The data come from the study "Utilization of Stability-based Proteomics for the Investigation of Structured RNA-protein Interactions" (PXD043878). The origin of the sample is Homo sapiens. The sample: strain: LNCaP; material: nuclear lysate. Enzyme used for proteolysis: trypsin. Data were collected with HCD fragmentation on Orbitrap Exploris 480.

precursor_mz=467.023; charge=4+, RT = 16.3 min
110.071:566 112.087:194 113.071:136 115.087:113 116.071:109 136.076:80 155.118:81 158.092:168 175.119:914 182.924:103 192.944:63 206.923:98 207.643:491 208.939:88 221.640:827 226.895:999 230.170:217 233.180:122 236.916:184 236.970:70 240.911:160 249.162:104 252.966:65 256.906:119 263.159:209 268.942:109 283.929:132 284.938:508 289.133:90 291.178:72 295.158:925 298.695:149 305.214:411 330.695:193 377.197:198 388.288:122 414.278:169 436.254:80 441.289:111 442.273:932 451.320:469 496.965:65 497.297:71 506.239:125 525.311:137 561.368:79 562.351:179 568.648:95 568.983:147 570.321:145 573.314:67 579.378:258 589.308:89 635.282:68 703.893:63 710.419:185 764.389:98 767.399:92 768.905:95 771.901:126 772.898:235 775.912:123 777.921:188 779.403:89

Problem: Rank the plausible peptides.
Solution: (tmtpro)-HRISK(tmtpro)EEAMR 0.99

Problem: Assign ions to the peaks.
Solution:
mz,ion
110.071,immonium H
112.087,immonium R-NH3
158.092,y1-NH3
175.119,y1
221.640,b1 2+
289.133,y2-NH3
291.178,b2-NH3 2+
305.214,cleaved tag
377.197,y3
414.278,a1
442.273,b1
496.965,b7 3+
497.297,b7 3+ isotope
506.239,y4
635.282,y5
703.893,y9-NH3 2+